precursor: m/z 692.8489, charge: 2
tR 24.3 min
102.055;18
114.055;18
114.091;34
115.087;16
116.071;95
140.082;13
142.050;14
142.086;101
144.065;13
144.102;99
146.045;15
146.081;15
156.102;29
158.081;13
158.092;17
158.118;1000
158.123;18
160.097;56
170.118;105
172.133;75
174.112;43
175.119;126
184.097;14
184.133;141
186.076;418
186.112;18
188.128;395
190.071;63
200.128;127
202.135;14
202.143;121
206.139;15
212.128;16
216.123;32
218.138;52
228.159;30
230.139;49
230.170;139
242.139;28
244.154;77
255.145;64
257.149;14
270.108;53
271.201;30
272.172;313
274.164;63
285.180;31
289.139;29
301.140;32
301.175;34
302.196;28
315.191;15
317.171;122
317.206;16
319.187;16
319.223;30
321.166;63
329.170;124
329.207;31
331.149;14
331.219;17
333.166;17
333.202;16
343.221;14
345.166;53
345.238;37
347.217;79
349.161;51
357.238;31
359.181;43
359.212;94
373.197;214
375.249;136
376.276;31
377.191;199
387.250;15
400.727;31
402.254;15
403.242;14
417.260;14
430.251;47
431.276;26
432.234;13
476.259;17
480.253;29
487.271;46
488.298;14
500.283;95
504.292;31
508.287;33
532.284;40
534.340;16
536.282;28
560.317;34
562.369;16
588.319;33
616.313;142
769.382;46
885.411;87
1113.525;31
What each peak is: 175.119: y1; 272.172: y2; 500.283: y4; 769.382: y7; 359.212: b1; 430.251: b2; 487.271: b3; 616.313: b4; 885.411: b7; 1113.525: b9; 158.092: y1-NH3; 255.145: y2-NH3; 331.219: a1; 402.254: a2; 588.319: a4; 102.055: Imm-E; 230.170: tag ion
Putative peptide: [TMT6plex]-EAGEPGDVEPR
Probability: 0.99
Chemical formula: C55[13C]4H94N15[15N]O22 | Theoretical neutral mass: 1383.6833 Da | Mass error: -0.0 ppm | Matched intensity: 20% | Bond coverage: 7 of 10 | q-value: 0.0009 | From protein: Ras GTPase-activating protein-binding protein 1 (G3bp1, P97855) | Position in protein: 319-329

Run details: Sample from Mus musculus. Recorded for this sample: strain: C57BL/6 background; material: tibialis anterior muscle; health: mixed: healthy and Duchenne muscular dystrophy models; time: 16 weeks of age; multiplexed genotypes: wild type, mdx, mdx52 (3 mice each); fraction: IEF fraction 14. Proteins were proteolysed with trypsin. How were the spectra acquired? On Q Exactive, using HCD.